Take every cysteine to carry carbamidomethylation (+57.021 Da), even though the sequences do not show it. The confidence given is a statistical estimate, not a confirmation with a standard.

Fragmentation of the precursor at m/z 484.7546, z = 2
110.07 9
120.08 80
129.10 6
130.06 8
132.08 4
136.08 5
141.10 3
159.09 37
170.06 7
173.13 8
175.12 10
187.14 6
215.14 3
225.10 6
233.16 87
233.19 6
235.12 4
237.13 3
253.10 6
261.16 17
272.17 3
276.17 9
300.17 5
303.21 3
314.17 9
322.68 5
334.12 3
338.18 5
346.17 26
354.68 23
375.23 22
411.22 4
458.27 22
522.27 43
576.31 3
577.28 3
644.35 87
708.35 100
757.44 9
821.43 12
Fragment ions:
- imm. F, 120.08
- imm. W, 159.09
- y1, 175.12
- a2, 233.16
- b2, 261.16
- int(LW-CO), 272.17
- y2, 276.17
- int(LW), 300.17
- y5-CH4SO++, 322.68
- int(WM(ox)), 334.12
- y5-NH3++, 346.17
- y5++, 354.68
- y3, 375.23
- y6++, 411.22
- y4-CH4SO, 458.27
- y4, 522.27
- y5-CH4SO, 644.35
- y5, 708.35
- y6-CH4SO, 757.44
- y6, 821.43
Sequences that fit:
1. FLWM(ox)VTR (confidence 99%)
Chemical formula: C46H69N11O10S | Theoretical neutral mass: 967.4950 Da | Error: -0.3 ppm | Explained intensity: 85% | Backbone bonds with an ion: 6 of 6 | Measured neutral mass: 967.495 Da

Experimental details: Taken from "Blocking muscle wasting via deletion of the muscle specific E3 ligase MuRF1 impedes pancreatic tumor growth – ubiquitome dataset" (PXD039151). Species sampled: Mus musculus. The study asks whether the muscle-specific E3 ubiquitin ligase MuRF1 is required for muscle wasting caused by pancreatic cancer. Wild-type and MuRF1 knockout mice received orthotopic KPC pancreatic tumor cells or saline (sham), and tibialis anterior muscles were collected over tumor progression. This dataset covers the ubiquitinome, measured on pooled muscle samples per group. Recorded for this sample: material: tibialis anterior muscle (pooled); extract: diGly (K-ε-GG) ubiquitin remnant peptide enrichment. Digestion: trypsin. Fragment spectra were generated by HCD and measured on Orbitrap Fusion Lumos.